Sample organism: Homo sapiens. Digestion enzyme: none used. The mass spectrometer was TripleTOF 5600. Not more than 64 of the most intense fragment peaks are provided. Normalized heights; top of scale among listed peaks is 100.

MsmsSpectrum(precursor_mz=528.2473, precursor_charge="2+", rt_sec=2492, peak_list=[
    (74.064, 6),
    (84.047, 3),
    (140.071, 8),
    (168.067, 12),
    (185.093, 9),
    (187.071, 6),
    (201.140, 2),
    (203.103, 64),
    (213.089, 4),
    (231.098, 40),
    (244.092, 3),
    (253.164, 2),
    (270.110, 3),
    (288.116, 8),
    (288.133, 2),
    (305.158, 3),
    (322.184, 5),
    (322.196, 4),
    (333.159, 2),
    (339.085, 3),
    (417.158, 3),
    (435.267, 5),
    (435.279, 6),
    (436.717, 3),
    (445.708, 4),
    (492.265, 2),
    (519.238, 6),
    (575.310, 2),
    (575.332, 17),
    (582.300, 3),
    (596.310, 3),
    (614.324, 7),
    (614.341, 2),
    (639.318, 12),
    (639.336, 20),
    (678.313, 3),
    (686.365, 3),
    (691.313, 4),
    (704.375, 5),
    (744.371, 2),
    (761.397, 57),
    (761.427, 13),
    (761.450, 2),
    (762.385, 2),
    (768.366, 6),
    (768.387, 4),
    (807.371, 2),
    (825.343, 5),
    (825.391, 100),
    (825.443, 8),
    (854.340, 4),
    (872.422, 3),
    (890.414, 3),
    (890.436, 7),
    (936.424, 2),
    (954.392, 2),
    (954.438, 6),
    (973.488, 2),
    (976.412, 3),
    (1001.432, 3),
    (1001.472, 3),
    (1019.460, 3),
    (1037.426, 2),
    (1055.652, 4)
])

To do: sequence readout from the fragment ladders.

The precursor ion at m/z 528.2473 carries charge 2+, so its neutral mass is 1054.480 Da.

Start at 19.018 (water plus a proton) and follow the y series from the C-terminus:
y2 322.184: +303.166 = perhaps F + R (order unknown)
y3 435.267: +113.083 = L/I
y4 582.300: +147.033 = M(+15.99)
y5 639.336: +57.036 = G
y6 768.366: +129.030 = E
y7 825.391: +57.025 = G
y8 954.438: +129.047 = E
Spacing between the final y ion and MH+: 101.05 = T

b series (read from the N-terminus; start 1.007, a proton):
b2 231.098: +230.091 = perhaps E + T, or M + V (order unknown)
b3 288.116: +57.018 = G
b4 417.158: +129.042 = E
b 890.414: +473.256 = an unassigned stretch
Gap from the last b ion to MH+ - H2O: 147.06 = F

Between the cleavages of b 890.414 and y 322.184, by the precursor mass: 156.10 = R

TEGEGM[Oxidation]LRF matches; calculated mass 1054.475 Da. These steps cannot tell L from I.

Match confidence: near certain, 99%
Matched peaks:
187.071: internal EG
203.103: a(2)
213.089: b(2)-H2O
231.098: b(2)
244.092: internal GEG
270.110: b(3)-H2O
288.116: b(3)
305.158: y(2)-NH3
322.184: y(2)
417.158: b(4)
435.267: y(3)
445.708: b(8)^2
519.238: parent-H2O^2
575.332: y(5)-CH4SO
582.300: y(4)
639.336: y(5)
704.375: y(6)-CH4SO
768.366: y(6)
807.371: y(7)-H2O
825.391: y(7)
890.414: b(8)
890.436: y(8)-CH4SO
936.424: y(8)-H2O
954.438: y(8)